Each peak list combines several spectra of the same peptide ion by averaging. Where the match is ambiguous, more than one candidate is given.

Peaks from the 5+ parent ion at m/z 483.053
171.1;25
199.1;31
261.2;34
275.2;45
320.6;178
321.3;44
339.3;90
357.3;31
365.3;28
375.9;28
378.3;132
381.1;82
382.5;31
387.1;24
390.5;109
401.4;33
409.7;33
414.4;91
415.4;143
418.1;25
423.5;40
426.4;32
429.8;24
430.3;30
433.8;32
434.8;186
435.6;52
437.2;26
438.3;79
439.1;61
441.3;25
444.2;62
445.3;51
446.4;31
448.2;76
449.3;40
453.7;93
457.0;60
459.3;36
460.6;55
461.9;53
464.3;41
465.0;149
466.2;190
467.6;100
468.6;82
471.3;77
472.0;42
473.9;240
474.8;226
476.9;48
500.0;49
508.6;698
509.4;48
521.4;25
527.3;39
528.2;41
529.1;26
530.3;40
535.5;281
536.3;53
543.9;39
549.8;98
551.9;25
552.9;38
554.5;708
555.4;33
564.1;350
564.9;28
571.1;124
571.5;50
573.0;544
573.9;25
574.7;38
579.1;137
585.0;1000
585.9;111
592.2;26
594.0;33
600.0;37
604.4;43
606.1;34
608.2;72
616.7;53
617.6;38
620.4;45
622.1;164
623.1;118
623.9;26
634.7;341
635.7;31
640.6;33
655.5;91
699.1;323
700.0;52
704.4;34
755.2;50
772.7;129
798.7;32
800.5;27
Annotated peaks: y3 +AGK = 275.2, y5 +HD = 527.3, y7^2 +DI = 378.3, y8^2 +L = 434.8, y9^2 +F = 508.6, y10^2 +E = 573.0, y11^3 +V = 415.4, b2 +VV = 199.1, b10^2 = 535.5, b11^2 +V = 585.0, b12^2 +V = 634.7, b13^2 +E = 699.1, b14^2 +F = 772.7
Match: VVLHPEHEGAVVEFLDIHDAGK (0.99)
Calculated monoisotopic mass: 2410.2281 Da
Matched intensity: 39%
Organism: Schizosaccharomyces pombe
Residues the ladder does not order: L3-A10, D16-I17, H18-D19, A20-K22

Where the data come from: Biological source: Schizosaccharomyces pombe. Fragmentation: CID. Fragment tolerance: 0.5 m/z.